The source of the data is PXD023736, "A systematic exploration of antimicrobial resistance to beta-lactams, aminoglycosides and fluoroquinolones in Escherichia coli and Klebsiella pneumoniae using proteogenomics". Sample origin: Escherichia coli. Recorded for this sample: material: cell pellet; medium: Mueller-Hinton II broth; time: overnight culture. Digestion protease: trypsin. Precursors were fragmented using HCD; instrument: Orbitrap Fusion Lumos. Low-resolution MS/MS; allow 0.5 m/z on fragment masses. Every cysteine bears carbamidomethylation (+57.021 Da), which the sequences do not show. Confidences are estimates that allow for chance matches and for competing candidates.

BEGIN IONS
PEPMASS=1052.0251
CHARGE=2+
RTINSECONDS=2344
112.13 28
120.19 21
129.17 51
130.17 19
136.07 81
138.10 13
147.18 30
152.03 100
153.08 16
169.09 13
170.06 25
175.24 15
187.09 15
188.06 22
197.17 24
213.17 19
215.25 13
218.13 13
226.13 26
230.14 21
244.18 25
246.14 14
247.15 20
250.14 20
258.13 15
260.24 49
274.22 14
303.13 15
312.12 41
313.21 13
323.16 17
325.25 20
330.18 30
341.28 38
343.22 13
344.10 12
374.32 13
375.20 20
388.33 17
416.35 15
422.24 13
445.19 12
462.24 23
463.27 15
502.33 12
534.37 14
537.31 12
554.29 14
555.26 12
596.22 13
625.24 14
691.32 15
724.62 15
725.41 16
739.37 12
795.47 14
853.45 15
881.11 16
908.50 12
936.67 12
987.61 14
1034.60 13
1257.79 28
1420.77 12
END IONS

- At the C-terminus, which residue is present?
  That is lysine (K).

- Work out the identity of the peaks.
  - F immonium, 120.19
- y1-H2O, 129.17
- Y immonium, 136.07
- y1, 147.18
- a2, 187.09
- b2-H2O, 197.17
- b2, 215.25
- y2, 260.24
- b3-H2O, 325.25
- b3, 343.22
- y3, 375.20
- b4-H2O, 422.24
- y4, 462.24
- b5-H2O, 537.31
- b5, 555.26
- y5, 625.24
- y6, 739.37
- y7, 853.45
- y15++, 881.11
- y11, 1257.79
- y12, 1420.77

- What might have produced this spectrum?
  ITQPDKYSGFLNNYSDLK (99%)

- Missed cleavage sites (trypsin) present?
  It contains 1, located after K6.

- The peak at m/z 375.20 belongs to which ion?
  mz=375.20; ion=y3; description=the last 3 residues (DLK), charge 1+